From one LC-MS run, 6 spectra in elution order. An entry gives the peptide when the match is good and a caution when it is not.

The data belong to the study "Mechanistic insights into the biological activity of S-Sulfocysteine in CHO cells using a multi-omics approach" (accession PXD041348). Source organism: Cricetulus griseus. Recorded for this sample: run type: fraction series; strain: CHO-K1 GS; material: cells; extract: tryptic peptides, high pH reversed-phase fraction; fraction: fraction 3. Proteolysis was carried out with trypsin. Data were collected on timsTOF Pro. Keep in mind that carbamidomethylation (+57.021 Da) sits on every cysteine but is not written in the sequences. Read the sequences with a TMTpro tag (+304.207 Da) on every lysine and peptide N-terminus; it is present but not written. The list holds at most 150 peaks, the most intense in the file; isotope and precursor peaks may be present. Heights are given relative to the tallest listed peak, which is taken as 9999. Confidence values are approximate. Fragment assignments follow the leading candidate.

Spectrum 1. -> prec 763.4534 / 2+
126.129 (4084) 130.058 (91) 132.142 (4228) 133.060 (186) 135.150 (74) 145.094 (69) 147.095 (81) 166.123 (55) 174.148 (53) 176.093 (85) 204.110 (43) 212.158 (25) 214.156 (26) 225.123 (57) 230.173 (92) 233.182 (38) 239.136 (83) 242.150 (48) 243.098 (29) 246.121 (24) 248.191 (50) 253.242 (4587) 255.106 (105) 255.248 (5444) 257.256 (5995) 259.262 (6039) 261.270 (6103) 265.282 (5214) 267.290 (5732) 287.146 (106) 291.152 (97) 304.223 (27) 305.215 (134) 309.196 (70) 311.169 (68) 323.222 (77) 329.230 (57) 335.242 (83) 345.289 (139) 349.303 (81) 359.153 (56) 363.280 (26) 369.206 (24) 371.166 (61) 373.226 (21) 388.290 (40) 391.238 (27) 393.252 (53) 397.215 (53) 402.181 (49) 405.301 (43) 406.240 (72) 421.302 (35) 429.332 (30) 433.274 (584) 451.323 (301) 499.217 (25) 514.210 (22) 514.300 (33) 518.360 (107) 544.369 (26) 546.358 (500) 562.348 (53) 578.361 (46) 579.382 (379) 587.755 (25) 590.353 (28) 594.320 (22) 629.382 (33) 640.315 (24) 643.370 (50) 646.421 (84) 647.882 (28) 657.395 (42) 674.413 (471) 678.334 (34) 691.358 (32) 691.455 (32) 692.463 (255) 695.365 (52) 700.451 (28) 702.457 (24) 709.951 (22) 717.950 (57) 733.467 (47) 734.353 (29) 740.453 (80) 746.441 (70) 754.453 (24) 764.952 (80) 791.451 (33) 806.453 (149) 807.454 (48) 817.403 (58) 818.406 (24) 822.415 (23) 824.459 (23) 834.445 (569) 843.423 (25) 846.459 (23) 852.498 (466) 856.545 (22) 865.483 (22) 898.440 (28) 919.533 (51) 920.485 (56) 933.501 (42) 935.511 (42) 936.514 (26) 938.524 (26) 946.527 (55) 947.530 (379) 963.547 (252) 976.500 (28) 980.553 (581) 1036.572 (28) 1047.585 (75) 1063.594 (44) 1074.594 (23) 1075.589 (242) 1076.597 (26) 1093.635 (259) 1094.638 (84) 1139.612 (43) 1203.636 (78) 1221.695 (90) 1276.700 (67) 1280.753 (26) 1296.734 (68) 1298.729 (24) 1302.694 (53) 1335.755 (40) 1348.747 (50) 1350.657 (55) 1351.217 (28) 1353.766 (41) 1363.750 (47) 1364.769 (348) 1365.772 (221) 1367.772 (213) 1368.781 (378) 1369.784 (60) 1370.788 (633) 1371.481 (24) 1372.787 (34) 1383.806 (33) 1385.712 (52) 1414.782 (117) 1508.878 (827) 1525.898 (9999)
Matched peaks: y1 +K 451.323, y2 +Q 579.382, y3 +L 692.463, y4 +C 852.498, y5 +Q 980.553, y6 +I 1093.635, b1 +Q 433.274, b2 +I 546.358, b3 +Q 674.413, b4 +C 834.445, b5 +L 947.530, b6 +Q 1075.589, y2-NH3 562.348, b3-NH3 657.395, a2 518.360, a3 646.421, a4 806.453, a5 919.533, precursor-H2O^2 754.453, precursor 1525.898, whole tag 305.215, tag reporter 126.129, tag reporter 132.142, tag reporter 135.150, a4+i 807.454, b6+i 1076.597, y6+i 1094.638
Peptide: QIQCLQK [90%]

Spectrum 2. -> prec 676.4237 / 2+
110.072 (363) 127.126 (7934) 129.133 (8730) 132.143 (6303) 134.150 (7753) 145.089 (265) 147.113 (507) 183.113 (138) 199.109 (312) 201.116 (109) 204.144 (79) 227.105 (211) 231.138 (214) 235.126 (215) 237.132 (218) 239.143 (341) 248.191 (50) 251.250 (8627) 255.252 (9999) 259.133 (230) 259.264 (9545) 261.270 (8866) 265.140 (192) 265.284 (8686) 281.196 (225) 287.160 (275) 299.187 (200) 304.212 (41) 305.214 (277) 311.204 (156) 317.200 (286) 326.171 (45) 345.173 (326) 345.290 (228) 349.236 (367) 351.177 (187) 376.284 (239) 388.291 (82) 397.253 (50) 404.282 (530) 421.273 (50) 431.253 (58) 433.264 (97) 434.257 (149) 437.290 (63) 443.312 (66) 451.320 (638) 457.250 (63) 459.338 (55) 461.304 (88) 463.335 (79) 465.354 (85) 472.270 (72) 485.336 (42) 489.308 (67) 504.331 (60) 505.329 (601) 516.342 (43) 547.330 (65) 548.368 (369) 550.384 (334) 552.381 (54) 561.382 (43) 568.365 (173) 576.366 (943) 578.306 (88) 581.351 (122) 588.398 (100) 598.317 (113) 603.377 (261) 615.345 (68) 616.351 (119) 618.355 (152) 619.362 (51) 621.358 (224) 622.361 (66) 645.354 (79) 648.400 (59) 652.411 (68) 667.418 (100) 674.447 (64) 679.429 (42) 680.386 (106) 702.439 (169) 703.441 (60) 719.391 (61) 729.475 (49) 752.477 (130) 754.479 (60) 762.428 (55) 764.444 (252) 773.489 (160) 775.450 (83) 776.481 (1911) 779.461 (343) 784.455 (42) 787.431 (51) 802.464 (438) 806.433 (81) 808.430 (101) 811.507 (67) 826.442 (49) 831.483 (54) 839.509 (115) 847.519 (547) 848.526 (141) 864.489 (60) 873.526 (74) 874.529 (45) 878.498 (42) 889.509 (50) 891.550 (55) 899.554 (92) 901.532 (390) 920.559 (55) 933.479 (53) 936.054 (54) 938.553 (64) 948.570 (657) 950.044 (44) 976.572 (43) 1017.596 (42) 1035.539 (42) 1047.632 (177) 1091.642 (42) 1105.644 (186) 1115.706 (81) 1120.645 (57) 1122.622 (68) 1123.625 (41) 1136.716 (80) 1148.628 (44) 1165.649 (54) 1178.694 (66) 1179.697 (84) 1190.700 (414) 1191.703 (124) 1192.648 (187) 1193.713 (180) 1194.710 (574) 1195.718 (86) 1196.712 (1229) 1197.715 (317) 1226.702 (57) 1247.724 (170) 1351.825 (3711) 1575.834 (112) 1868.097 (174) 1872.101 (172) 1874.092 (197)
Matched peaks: y1 +K 451.320, y2 +V 550.384, y3 +E 679.429, y4 +P 776.481, y5 +A 847.519, y6 +T 948.570, b1 +V 404.282, b2 +T 505.329, b3 +A 576.366, b5 +PE 802.464, b6 +V 901.532, b5-H2O 784.455, a1 376.284, a3 548.368, precursor-H2O^2 667.418, whole tag 305.214, tag reporter 127.126, tag reporter 129.133, tag reporter 132.143, tag reporter 134.150, y5+i 848.526
Peptide: VTAPEVK [90%]

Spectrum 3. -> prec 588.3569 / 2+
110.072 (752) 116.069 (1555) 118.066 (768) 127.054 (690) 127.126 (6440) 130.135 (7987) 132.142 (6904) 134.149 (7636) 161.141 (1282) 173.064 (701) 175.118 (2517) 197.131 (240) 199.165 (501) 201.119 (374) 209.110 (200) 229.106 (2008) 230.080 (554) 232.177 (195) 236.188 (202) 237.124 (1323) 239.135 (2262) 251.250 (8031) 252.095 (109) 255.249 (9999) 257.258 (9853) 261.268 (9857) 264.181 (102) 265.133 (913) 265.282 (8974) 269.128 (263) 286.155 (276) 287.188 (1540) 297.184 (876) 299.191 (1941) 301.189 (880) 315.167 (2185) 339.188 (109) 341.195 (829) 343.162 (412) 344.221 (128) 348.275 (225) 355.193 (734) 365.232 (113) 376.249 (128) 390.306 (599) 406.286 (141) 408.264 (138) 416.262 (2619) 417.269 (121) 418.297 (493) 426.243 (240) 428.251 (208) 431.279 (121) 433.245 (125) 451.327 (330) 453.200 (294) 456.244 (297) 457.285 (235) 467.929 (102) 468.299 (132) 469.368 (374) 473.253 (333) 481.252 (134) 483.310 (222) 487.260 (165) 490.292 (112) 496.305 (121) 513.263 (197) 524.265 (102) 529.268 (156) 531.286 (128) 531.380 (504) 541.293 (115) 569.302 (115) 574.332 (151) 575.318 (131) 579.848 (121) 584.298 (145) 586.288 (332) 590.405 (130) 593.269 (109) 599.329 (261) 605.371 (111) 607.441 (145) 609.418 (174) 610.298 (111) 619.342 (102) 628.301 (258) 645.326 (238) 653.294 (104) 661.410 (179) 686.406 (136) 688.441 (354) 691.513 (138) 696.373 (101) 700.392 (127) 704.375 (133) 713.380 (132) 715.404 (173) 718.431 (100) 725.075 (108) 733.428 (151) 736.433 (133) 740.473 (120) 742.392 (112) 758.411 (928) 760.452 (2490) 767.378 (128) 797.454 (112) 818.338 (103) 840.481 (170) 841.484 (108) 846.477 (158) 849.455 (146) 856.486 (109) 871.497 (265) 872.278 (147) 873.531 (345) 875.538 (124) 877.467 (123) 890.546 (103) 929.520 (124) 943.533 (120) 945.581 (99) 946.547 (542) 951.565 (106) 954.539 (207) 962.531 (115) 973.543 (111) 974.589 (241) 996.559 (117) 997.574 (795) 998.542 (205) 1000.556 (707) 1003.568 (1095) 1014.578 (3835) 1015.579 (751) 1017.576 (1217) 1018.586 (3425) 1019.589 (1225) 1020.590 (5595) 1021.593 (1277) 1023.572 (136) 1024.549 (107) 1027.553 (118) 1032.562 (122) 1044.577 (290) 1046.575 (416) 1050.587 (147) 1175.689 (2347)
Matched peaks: y1 +R 175.118, y3 +LQ 416.262, y4 +D 531.286, y6 +GG 645.326, y7 +I 758.411, b1 +L 418.297, b2 +I 531.380, b5 +GGD 760.452, b6 +L 873.531, y6-NH3 628.301, a1 390.306, tag reporter 127.126, tag reporter 130.135, tag reporter 132.142, tag reporter 134.149, y3+i 417.269
Peptide: LIGGDLQR [90%]

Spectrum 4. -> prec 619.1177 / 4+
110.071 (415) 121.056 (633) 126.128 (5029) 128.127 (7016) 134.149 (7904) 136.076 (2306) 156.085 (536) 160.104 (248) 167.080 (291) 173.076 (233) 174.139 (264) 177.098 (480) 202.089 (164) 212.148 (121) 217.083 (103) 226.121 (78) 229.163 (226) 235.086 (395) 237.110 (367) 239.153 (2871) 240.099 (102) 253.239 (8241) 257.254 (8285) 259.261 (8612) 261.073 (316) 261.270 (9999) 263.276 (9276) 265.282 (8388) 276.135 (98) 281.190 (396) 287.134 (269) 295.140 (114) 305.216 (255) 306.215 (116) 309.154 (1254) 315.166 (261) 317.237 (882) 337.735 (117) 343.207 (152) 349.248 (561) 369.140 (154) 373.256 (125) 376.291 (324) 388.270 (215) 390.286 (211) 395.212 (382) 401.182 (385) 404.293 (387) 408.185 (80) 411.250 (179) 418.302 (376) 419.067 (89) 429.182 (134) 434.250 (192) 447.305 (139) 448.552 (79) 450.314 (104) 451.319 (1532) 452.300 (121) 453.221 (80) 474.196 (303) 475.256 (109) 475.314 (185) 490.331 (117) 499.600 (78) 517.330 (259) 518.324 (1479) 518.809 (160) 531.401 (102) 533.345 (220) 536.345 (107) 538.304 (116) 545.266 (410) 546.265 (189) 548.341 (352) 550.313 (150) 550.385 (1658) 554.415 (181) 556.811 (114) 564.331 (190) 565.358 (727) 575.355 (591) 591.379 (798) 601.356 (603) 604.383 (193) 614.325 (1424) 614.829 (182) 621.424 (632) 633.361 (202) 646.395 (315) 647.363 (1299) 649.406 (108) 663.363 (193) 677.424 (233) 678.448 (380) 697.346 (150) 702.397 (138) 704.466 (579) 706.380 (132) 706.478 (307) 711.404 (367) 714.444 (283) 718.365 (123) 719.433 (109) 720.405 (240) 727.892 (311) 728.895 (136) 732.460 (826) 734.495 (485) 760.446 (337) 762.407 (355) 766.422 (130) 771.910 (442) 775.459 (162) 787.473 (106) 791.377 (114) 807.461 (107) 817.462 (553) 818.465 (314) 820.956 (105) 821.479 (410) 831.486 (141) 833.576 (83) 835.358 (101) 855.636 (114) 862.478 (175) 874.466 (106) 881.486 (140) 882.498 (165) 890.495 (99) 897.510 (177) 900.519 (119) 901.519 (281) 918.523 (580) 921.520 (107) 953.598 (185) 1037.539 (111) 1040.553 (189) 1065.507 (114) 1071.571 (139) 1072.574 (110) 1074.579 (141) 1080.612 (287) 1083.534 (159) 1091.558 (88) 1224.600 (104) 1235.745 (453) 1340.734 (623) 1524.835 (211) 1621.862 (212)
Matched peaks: y1 +K 451.319, y2 +V 550.385, y3 +A 621.424, y5 +VI 833.576, b1 +E 434.250, b4^2 +MDK 556.811, b5^2 +D 614.325, b6 +L 1340.734, b7^2 +N 727.892, b8-H2O^2 762.407, tag reporter 126.128, tag reporter 128.127, tag reporter 134.149, b5^2+i 614.829
Peptide: EMDKDLNSVVIAVK [90%]
Probable co-eluting peptide: LGGDLGTYVINK, 3+, precursor 620.03. Ions: y2 565.358, b4 647.363, y3 678.448, b5 760.446, b7 918.523

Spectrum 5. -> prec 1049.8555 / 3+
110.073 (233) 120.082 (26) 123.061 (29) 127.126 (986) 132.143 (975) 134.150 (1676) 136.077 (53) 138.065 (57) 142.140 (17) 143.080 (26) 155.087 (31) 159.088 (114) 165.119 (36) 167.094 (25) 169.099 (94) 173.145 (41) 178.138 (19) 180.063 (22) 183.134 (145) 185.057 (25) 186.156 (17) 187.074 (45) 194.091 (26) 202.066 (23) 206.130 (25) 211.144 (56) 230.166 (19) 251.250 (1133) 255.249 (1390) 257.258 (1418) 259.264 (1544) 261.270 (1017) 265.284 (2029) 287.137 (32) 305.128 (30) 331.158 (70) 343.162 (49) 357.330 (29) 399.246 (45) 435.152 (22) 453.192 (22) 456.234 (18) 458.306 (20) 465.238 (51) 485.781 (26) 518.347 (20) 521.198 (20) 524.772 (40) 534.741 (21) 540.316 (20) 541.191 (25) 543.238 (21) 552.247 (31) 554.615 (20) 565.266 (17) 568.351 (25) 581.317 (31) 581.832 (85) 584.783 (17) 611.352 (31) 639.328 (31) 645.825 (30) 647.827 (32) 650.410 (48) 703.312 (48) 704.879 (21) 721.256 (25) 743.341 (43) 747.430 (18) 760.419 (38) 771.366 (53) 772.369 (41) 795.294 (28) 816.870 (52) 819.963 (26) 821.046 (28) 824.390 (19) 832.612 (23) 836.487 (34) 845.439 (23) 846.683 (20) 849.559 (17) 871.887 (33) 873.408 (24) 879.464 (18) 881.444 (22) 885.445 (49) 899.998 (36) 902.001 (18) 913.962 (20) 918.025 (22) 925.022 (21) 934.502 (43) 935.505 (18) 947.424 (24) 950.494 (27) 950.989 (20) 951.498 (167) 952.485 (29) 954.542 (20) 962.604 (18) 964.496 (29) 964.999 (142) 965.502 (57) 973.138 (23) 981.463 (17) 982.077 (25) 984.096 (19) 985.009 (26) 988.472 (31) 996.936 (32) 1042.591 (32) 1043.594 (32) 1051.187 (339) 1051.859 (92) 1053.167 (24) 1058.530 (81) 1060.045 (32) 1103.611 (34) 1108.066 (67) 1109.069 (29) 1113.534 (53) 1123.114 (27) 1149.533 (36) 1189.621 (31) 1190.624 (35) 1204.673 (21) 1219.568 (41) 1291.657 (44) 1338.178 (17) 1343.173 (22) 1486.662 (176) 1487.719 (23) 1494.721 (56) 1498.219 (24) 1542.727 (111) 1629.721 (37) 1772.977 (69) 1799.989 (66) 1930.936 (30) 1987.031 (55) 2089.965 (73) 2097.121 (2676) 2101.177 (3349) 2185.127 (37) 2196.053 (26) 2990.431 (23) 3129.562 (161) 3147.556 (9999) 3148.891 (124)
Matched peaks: y2 +CK 611.352, y3 +C 771.366, y7 1219.568, y9^2 +HE 743.341, y10 +G 1542.727, y11 +S 1629.721, b1 +C 465.238, b6 951.498, b15^2 964.999, b16-NH3^2 985.009, precursor 3147.556, Imm-H 110.073, Imm-Y 136.077, tag reporter 127.126, tag reporter 132.143, tag reporter 134.150, y3+i 772.369, b15^2+i 965.502
Peptide: CSSLQAPIMLLSGHEGEVYCCK [60%]

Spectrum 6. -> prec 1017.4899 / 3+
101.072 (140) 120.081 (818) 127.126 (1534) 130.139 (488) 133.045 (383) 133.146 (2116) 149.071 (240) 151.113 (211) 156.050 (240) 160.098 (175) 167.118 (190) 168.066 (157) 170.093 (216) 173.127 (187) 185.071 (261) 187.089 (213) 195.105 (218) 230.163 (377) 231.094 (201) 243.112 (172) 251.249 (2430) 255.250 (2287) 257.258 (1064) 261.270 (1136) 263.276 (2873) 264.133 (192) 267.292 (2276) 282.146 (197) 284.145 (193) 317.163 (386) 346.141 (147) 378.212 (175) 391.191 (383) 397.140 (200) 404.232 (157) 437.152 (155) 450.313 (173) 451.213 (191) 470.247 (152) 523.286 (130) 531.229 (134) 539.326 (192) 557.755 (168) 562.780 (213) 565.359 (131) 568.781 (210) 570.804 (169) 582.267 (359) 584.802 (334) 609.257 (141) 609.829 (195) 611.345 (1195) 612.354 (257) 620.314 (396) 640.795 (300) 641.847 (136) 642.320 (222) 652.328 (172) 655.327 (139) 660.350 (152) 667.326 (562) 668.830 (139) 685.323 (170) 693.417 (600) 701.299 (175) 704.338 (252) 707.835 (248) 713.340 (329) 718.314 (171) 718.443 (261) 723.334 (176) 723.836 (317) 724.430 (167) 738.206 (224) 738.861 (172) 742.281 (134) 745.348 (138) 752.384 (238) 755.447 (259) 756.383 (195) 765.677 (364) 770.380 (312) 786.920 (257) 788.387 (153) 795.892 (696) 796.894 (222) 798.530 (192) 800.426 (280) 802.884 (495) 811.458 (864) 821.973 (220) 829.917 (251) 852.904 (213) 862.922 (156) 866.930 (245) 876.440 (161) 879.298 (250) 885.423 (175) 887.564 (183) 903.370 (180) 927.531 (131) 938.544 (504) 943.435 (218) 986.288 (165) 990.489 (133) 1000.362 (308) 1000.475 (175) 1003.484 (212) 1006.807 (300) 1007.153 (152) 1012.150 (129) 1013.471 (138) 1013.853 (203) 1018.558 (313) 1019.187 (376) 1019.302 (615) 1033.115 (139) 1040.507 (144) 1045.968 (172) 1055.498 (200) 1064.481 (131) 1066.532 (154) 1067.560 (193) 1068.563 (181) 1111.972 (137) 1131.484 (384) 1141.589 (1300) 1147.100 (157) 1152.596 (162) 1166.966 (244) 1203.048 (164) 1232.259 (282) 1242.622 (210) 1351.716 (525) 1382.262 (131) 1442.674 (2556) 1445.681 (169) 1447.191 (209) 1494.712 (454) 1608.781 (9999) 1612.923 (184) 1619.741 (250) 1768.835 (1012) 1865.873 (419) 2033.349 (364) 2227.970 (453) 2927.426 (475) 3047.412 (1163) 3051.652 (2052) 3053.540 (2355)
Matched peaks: y2 +CK 611.345, y3 +L 724.430, y4 +S 811.458, y7 +NTD 1141.589, y10^2 +PSW 756.383, y11 +P 1608.781, y12 +C 1768.835, b2 +LF 565.359, b3 +Q 693.417, b6 +NME 1067.560, b9 +TNC 1442.674, y7-NH3^2 562.780, y8-H2O^2 655.327, y10-NH3 1494.712, y11-H2O^2 795.892, y13-NH3 1865.873, b11-NH3 1619.741, int. PPS-H2O 264.133, int. PPS 282.146, int. PPSWN 582.267, Imm-Q 101.072, Imm-F 120.081, tag reporter 127.126, tag reporter 130.139, tag reporter 133.146, y2+i 612.354, b6+i 1068.563
Peptide: LFQNMETNCPPSWNTDSLCK [90%]